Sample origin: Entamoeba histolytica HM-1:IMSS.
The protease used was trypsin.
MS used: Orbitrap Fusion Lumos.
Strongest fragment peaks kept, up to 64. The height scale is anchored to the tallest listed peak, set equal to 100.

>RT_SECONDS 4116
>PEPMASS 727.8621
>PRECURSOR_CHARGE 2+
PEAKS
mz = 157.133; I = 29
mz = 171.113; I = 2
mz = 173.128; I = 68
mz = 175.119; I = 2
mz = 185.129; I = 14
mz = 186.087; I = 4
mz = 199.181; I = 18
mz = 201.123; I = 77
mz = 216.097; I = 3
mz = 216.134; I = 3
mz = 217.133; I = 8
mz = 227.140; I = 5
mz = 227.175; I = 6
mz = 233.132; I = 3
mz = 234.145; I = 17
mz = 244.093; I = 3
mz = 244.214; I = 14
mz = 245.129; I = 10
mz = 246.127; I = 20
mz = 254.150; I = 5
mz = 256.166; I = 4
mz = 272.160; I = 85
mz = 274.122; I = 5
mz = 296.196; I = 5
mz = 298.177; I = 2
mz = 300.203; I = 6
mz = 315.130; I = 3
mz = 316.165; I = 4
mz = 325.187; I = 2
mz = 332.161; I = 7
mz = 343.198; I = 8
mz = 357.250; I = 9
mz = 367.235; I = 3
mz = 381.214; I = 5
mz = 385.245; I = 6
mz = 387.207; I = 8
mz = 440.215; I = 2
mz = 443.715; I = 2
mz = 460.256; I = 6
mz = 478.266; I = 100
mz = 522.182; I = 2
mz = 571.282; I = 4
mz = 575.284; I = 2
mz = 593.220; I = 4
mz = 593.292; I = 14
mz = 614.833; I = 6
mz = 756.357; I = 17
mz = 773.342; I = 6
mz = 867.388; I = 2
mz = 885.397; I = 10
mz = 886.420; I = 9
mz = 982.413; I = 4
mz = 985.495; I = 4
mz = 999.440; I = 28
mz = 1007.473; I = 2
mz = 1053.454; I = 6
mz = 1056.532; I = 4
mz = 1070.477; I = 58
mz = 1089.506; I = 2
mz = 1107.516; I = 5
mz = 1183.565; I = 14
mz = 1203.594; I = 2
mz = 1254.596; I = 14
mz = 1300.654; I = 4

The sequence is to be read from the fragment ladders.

The precursor, m/z 727.8621 with charge state 2+, has neutral mass 1453.710 Da.

y ladder from the C-terminus, baseline water + proton = 19.018:
y2 234.145: +215.127 = a mass that would fit K + S
y3 381.214: +147.069 = F
y4 478.266: +97.052 = P
y5 593.292: +115.026 = D
y6 756.357: +163.065 = Y
y7 885.397: +129.040 = E
y8 999.440: +114.043 = N
y9 1070.477: +71.037 = A
y10 1183.565: +113.088 = L/I
y11 1254.596: +71.031 = A
Delta (MH+ - last y): 200.12 = a mass that would fit L/I + S, or T + V

Stepping through the b ions from the N-terminus, beginning from a proton (1.007):
b2 201.123: +200.116 = a mass that would fit L/I + S, or T + V
b3 272.160: +71.037 = A
b4 385.245: +113.085 = L/I

Combined: [200.116]ALANEYDPF[215.127]. These steps give only the mass of each gap. Any L could be I.

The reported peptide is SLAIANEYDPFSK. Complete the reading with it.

- SL: calculated 200.116, observed 200.116
- SK: calculated 215.127, observed 215.127
The peptide's calculated mass is 1453.709 Da.

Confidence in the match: 99%
What each peak is: 234.15 y2; 381.21 y3; 478.27 y4; 593.29 y5; 756.36 y6; 885.40 y7; 999.44 y8; 1070.48 y9; 1183.57 y10; 1254.60 y11; 201.12 b2; 272.16 b3; 385.25 b4; 216.13 y2-H2O; 460.26 y4-H2O; 575.28 y5-H2O; 867.39 y7-H2O; 982.41 y8-NH3; 1053.45 y9-NH3; 254.15 b3-H2O; 367.24 b4-H2O; 173.13 a2; 357.25 a4; 157.13 int(LA-CO); 185.13 int(LA); 186.09 int(AN); 216.10 int(NE-CO); 217.13 int(PF-CO); 244.09 int(NE); 245.13 int(PF); 256.17 int(AIA); 315.13 int(ANE); 332.16 int(PFS); 522.18 int(NEYD)